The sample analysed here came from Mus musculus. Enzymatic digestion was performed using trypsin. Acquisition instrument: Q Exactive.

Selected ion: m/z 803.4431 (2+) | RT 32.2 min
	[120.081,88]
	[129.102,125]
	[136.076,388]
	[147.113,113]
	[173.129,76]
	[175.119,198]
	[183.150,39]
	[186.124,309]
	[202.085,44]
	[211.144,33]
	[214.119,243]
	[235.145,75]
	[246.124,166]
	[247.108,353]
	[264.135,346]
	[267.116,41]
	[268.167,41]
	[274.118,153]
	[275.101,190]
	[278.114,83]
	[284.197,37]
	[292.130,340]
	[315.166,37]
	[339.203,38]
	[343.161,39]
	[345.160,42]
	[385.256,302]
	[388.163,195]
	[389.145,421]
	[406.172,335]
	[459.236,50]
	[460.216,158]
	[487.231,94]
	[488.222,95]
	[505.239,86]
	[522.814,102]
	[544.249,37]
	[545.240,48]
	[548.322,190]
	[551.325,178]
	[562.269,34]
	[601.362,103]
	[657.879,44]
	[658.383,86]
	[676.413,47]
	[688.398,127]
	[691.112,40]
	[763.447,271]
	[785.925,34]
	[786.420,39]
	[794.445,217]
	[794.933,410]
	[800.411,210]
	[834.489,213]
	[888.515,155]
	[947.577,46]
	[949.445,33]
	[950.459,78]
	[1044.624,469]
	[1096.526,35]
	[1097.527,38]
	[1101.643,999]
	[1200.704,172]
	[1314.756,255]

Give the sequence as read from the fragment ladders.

With m/z 803.4431 and charge 2+, the precursor has a neutral mass of 1604.872 Da.

From the C-terminus, the y series, with water plus one proton (19.018) as its origin:
y1 175.119: +156.101 = R
y3 385.256: +210.137 = a gap, perhaps L/I + P
y4 548.322: +163.066 = Y
y5 676.413: +128.091 = K
y6 763.447: +87.034 = S
y7 834.489: +71.042 = A
y8 947.577: +113.088 = L/I
y9 1044.624: +97.047 = P
y10 1101.643: +57.019 = G
y11 1200.704: +99.061 = V
y12 1314.756: +114.052 = N
Last y -> MH+ (whole peptide): 291.12 = a gap, perhaps Q + Y

The b series is read from the N-terminus and starts from a proton (1.007):
b2 292.130: +291.123 = a gap, perhaps Q + Y
b3 406.172: +114.042 = N
b4 505.239: +99.067 = V
b5 562.269: +57.030 = G

Putting the steps together: [291.123]NVGPLASKY[210.137]R. This is not a full sequence. Read L as L or I.

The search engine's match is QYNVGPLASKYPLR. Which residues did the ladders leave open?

- QY: calculated 291.122, observed 291.123
- PL: calculated 210.137, observed 210.137
Peptide mass: 1604.867 Da (calculated).

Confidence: confident, 99%
Interpreted peaks: 1101.643 y10; 1044.624 y9; 389.145 b3-NH3; 794.933 prec-NH3++; 136.076 Imm-Y; 264.135 a2; 292.130 b2; 406.172 b3; 186.124 internal-NV-CO; 385.256 y3; 763.447 y6; 1314.756 y12; 214.119 internal-NV; 794.445 prec-H2O++; 834.489 y7; 175.119 y1; 388.163 b3-H2O; 548.322 y4; 275.101 b2-NH3; 551.325 y10++; 1200.704 y11; 274.118 b2-H2O; 522.814 y9++; 487.231 b4-H2O; 505.239 b4; 278.114 internal-YN; 545.240 b5-NH3; 676.413 y5; 947.577 y8; 657.879 y12++; 268.167 internal-GPL; 183.150 internal-PL-CO; 339.203 internal-GPLA; 544.249 b5-H2O; 562.269 b5; 211.144 internal-PL